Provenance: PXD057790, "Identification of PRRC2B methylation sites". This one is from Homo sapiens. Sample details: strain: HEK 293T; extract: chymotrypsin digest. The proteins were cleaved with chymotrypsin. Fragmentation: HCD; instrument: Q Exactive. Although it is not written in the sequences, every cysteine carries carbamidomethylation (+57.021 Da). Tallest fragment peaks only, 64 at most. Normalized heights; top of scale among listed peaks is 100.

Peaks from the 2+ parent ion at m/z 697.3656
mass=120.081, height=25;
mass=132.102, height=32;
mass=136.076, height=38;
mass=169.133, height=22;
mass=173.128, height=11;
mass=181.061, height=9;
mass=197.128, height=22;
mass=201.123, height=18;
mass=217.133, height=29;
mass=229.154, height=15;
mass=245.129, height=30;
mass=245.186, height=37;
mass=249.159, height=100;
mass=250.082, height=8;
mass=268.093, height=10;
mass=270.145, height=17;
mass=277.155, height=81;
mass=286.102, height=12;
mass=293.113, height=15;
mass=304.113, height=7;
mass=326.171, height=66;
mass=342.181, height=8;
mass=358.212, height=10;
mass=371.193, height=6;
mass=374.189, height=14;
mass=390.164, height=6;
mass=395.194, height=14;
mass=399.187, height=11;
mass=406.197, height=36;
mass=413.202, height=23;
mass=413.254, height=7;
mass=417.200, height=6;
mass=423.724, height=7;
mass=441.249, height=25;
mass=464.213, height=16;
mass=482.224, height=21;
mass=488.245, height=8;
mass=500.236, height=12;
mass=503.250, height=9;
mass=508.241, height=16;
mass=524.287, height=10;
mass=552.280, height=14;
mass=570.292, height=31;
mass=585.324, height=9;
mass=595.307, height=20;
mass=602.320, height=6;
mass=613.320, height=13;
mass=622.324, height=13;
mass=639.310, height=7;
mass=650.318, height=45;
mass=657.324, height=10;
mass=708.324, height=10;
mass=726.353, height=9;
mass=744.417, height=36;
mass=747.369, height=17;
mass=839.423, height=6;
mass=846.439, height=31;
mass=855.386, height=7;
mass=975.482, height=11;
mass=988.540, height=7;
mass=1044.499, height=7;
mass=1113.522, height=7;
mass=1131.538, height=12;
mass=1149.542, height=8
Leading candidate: LYEPFPVESSLL
Conf.: very high
Molecular formula: C67H100N12O20
Monoisotopic mass: 1392.7177 Da
Mass error: -0.7 ppm
Explained intensity: 75%
Backbone bonds with an ion: 9 of 11
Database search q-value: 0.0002
Source protein: Activating signal cointegrator 1 complex subunit 3 (ASCC3, Q8N3C0)
Taxon: Homo sapiens
Neutral mass: 1392.717 Da
Stretches of unproven order: L1-Y2
Fragment ions: 120.081 = imm. F | 132.102 = y1 | 136.076 = imm. Y | 169.133 = int. PV-28 | 173.128 = int. SL-28 | 197.128 = int. PV | 201.123 = int. SL | 217.133 = int. PF-28 | 245.129 = int. PF | 245.186 = y2 | 249.159 = a2 | 277.155 = b2 | 286.102 = int. ESS-18 | 293.113 = int. YE | 304.113 = int. ESS | 326.171 = int. PVE | 342.181 = int. PFP | 390.164 = int. YEP | 406.197 = b3 | 413.202 = int. PVES | 417.200 = int. ESSL | 441.249 = int. PFPV | 500.236 = int. PVESS | 503.250 = b4 | 570.292 = int. PFPVE | 613.320 = int. PVESSL | 622.324 = a5 | 650.318 = b5 | 657.324 = int. PFPVES | 744.417 = y7 | 747.369 = b6 | 846.439 = b7 | 975.482 = b8 | 988.540 = y9 | 1044.499 = b9-18 | 1131.538 = b10-18 | 1149.542 = b10